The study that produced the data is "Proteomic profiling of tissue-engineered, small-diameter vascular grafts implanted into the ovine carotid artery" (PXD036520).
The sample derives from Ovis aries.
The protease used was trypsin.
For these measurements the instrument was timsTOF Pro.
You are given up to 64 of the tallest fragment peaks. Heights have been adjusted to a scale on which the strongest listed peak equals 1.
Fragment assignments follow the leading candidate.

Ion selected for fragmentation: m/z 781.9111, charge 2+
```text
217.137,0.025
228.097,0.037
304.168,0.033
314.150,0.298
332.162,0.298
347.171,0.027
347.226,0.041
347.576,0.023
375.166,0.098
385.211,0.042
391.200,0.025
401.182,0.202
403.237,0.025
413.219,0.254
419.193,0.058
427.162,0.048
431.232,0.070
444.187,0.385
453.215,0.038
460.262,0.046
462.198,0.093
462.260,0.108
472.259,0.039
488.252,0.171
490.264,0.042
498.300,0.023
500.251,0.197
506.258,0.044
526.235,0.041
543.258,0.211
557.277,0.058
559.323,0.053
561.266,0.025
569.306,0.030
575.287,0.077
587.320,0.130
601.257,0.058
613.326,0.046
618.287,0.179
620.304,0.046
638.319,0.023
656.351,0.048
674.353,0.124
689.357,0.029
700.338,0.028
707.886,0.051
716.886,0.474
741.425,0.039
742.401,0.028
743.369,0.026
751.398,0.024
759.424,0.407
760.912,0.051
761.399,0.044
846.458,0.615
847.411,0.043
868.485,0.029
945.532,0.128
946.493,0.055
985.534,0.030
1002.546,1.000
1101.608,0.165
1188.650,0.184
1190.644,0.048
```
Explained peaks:
347.226 y(3)
462.260 y(4)
759.424 y(7)
846.458 y(8)
945.532 y(9)
1002.546 y(10)
1101.608 y(11)
1188.650 y(12)
716.886 y(14)^2
228.097 b(2)
375.166 b(3)
462.198 b(4)
561.266 b(5)
618.287 b(6)
742.401 y(7)-NH3
707.886 y(14)-H2O^2
444.187 b(4)-H2O
543.258 b(5)-H2O
347.171 a(3)
314.150 internal PFS-H2O
332.162 internal PFS
385.211 internal SPSL
391.200 internal FSVG
488.252 internal PFSVG
587.320 internal PFSVGV
Potential peptides:
- [Carbamyl]-SPFSVGVSPSLDLSK - good, 90%
Calculated mass: 1561.7988 Da
Bond coverage: 10 of 14
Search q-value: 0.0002
Measured neutral mass: 1561.808 Da
Residues the ladder does not order: P9-L11, L13-K15